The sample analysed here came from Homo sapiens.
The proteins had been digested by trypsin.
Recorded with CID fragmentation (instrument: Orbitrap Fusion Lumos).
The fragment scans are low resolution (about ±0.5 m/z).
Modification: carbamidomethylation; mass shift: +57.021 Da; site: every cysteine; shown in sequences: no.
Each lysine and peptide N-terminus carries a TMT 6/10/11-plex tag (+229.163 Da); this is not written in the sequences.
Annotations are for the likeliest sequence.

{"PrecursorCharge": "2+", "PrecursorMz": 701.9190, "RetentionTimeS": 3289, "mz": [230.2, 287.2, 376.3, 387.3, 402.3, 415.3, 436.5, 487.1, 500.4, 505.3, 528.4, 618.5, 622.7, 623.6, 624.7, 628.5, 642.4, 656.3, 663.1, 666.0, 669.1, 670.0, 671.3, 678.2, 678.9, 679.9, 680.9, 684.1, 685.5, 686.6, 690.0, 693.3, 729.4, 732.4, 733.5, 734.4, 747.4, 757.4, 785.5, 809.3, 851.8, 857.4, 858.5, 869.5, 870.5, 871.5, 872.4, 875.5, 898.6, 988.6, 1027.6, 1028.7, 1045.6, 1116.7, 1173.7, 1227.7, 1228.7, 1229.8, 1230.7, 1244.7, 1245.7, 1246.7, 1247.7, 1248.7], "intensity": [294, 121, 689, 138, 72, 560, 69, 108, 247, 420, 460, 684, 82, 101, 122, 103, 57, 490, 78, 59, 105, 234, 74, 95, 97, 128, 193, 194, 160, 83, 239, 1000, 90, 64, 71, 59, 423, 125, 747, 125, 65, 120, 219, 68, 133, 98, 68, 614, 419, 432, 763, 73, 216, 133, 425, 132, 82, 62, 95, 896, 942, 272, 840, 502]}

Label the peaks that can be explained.
376.3  y1 +K
505.3  y2 +E
618.5  y3 +L
747.4  y4 +E
875.5  y5 +Q
988.6  y6 +I
1116.7  y7 +Q
287.2  b1 +G
415.3  b2 +Q
528.4  b3 +I
656.3  b4 +Q
785.5  b5 +E
898.6  b6 +L
1027.6  b7 +E
729.4  y4-H2O
857.4  y5-H2O
858.5  y5-NH3
387.3  a2
500.4  a3
628.5  a4
757.4  a5
870.5  a6
693.3  prec-H2O++
1028.7  b7 isotope

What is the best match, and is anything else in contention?
GQIQELEK 99%

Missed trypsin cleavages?
No.

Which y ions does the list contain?
y1, y2, y3, y4, y5, y6 and y7.